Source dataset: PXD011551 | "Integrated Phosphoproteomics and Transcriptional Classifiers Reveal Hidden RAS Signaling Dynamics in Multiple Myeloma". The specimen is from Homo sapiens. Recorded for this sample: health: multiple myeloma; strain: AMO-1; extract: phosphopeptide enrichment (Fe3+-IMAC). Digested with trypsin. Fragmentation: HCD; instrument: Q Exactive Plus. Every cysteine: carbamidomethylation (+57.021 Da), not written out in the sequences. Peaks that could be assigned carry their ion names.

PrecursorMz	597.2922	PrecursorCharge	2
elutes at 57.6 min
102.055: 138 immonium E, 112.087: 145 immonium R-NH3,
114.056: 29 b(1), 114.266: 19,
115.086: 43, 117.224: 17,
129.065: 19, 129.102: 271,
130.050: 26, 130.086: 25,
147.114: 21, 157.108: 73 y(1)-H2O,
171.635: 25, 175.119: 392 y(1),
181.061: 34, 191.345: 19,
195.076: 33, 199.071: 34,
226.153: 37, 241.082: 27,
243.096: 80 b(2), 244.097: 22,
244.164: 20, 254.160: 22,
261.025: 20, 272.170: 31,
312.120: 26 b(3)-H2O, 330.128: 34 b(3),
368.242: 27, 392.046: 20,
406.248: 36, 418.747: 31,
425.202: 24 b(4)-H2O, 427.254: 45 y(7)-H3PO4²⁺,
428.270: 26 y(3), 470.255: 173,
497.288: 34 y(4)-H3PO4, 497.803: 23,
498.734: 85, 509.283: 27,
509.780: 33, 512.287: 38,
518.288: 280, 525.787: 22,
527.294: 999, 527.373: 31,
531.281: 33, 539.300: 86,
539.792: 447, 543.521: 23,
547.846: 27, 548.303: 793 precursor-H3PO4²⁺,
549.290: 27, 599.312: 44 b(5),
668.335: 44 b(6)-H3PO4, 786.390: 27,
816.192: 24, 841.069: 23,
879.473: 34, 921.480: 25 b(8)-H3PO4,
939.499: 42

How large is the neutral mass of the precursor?
With 1.00728 as the proton mass, (m/z − 1.00728) × 2 = 1192.570 Da.

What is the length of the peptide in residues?
The peptide has 9 residues.

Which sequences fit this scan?
[Acetyl]-AESLRS[Phospho]PRR, very high, 99%

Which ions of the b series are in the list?
b1, b2, b3 and b5.

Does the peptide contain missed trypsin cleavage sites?
The peptide has 2, after R5 and R8.

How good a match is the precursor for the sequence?
Expected m/z 597.2930; deviation -1.3 ppm.